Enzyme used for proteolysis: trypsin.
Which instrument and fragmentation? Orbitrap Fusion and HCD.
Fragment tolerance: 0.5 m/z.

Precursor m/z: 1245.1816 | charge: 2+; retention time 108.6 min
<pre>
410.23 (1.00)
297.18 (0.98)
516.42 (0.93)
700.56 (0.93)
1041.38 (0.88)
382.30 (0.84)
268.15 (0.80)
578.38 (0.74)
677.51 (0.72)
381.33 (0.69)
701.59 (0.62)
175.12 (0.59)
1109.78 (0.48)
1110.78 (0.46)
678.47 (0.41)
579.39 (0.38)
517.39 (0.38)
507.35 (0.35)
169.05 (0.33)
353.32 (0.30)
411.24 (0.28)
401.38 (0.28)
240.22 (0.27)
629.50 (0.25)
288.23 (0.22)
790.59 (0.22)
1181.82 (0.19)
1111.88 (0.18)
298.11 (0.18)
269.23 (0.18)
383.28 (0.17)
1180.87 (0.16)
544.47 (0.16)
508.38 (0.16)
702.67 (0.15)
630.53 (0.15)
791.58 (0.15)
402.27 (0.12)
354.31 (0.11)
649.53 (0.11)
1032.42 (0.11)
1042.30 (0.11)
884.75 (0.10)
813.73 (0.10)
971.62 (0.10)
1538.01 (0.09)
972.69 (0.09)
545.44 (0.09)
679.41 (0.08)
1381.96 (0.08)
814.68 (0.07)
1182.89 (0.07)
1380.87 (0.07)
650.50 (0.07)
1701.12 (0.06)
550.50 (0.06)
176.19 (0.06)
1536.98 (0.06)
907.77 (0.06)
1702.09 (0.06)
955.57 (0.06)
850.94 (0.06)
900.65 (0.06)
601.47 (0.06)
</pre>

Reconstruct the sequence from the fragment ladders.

The precursor, m/z 1245.1816 with charge state 2+, has neutral mass 2488.349 Da.

From the C-terminus, the y series, with water plus one proton (19.018) as its origin:
y1 175.12: +156.10 = R
y2 288.23: +113.11 = L/I
y3 401.38: +113.15 = L/I
y4 516.42: +115.04 = D
y5 629.50: +113.08 = L/I
y6 700.56: +71.06 = A
y7 813.73: +113.17 = L/I
y8 884.75: +71.02 = A
y10 1109.78: +225.03 = a gap, perhaps K/Q + P
y11 1180.87: +71.09 = A
y? 1536.98: +356.11 = an open gap
Remaining mass between the last y ion and MH+: 952.38 = an open gap

We read the b series from the N-terminus, starting from a proton (1.007):
b2 169.05: +168.04 = a gap, perhaps A + P
b3 297.18: +128.13 = K/Q
b4 410.23: +113.05 = L/I
b5 507.35: +97.12 = P
b6 578.38: +71.03 = A
b7 677.51: +99.13 = V
b8 790.59: +113.08 = L/I
b? 1181.82: +391.23 = an open gap
b? 1380.87: +199.05 = a gap, perhaps A + K/Q

The complement of y 1536.98 lies 162.79 from b 790.59: Y
The complement of y 1536.98 lies 228.44 from b 1181.82: a gap, perhaps D + L/I, or E + V, or M + P, or N + N
The complement of y 1180.87 lies 127.67 from b 1181.82: K/Q

Putting the steps together: {168.04}(K/Q)LPAVLY{228.44}(K/Q)A{225.03}ALALDLLR. This is not a full sequence. I and L are not distinguished.

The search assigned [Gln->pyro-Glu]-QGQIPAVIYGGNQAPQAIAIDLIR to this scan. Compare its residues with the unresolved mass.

168.04 = [Gln->pyro-Glu]-QG (calculated 168.053)
228.44 = GGN (calculated 228.086)
225.03 = PQ (calculated 225.111)
The peptide's calculated mass is 2488.344 Da.

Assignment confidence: 99%
Annotated peaks: {"410.23": "b4", "297.18": "b3", "516.42": "y4", "700.56": "y6", "382.30": "a4", "578.38": "b6", "677.51": "b7", "175.12": "y1", "1109.78": "y10", "678.47": "b7 isotope", "579.39": "b6 isotope", "517.39": "y4 isotope", "507.35": "b5", "169.05": "b2", "411.24": "b4 isotope", "401.38": "y3", "629.50": "y5", "288.23": "y2", "790.59": "b8", "1181.82": "b12", "1180.87": "y11", "508.38": "b5 isotope", "649.53": "a7", "884.75": "y8", "813.73": "y7", "1182.89": "b12 isotope", "1380.87": "b14", "550.50": "a6", "1536.98": "y15", "850.94": "y16++"}